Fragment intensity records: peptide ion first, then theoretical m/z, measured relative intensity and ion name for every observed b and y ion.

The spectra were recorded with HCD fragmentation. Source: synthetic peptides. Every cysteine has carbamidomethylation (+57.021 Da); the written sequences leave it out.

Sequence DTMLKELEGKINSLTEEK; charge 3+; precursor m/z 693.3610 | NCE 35
x:820.405 intensity:100 ion:y7
x:217.082 intensity:92 ion:b2
x:147.113 intensity:80 ion:y1
x:276.155 intensity:71 ion:y2
x:809.438 intensity:71 ion:y14^2+
x:348.122 intensity:67 ion:b3
x:933.489 intensity:59 ion:y8
x:506.246 intensity:49 ion:y4
x:745.391 intensity:49 ion:y13^2+
x:706.362 intensity:43 ion:y6
x:559.806 intensity:37 ion:y10^2+
x:865.980 intensity:35 ion:y15^2+
x:461.206 intensity:27 ion:b4
x:718.344 intensity:27 ion:b6
x:619.330 intensity:24 ion:y5
x:405.198 intensity:22 ion:y3
x:680.870 intensity:22 ion:y12^2+
x:831.428 intensity:20 ion:b7
x:931.501 intensity:20 ion:y16^2+
x:960.471 intensity:20 ion:b8
x:629.839 intensity:16 ion:b11^2+
x:1118.605 intensity:16 ion:y10
x:624.328 intensity:12 ion:y11^2+
x:1017.492 intensity:12 ion:b9
x:531.295 intensity:10 ion:y9^2+
x:1145.587 intensity:8 ion:b10
x:1247.648 intensity:8 ion:y11
x:416.218 intensity:6 ion:b7^2+
x:686.861 intensity:6 ion:b12^2+
x:730.377 intensity:6 ion:b13^2+
x:203.103 intensity:4 ion:y3^2+
x:509.250 intensity:4 ion:b9^2+
x:573.297 intensity:4 ion:b10^2+
x:589.301 intensity:4 ion:b5
x:966.485 intensity:4 ion:b17^2+
x:1061.584 intensity:4 ion:y9
x:1360.732 intensity:4 ion:y12
x:467.248 intensity:2 ion:y8^2+

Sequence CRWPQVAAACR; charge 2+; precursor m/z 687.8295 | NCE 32
x:872.441 intensity:100 ion:y8
x:175.119 intensity:67 ion:y1
x:317.139 intensity:56 ion:b2
x:1058.520 intensity:44 ion:y9
x:449.721 intensity:22 ion:b7^2+
x:548.261 intensity:22 ion:y5
x:969.472 intensity:22 ion:b8
x:1040.509 intensity:22 ion:b9
x:503.218 intensity:11 ion:b3
x:647.329 intensity:11 ion:y6
x:728.330 intensity:11 ion:b5
x:898.435 intensity:11 ion:b7

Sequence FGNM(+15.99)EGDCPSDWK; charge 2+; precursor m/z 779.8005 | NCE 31
x:333.192 intensity:100 ion:y2
x:632.304 intensity:87 ion:y5
x:964.383 intensity:71 ion:y8
x:792.334 intensity:48 ion:y6
x:319.140 intensity:45 ion:b3
x:1093.426 intensity:40 ion:y9
x:147.113 intensity:33 ion:y1
x:466.175 intensity:22 ion:b4
x:205.097 intensity:20 ion:b2
x:448.219 intensity:18 ion:y3
x:907.361 intensity:15 ion:y7
x:767.266 intensity:12 ion:b7
x:535.251 intensity:10 ion:y4
x:595.218 intensity:9 ion:b5
x:620.734 intensity:9 ion:y10^2+
x:1240.461 intensity:9 ion:y10
x:677.756 intensity:7 ion:y11^2+
x:1226.409 intensity:6 ion:b11
x:652.240 intensity:4 ion:b6
x:927.297 intensity:4 ion:b8
x:1411.525 intensity:4 ion:y12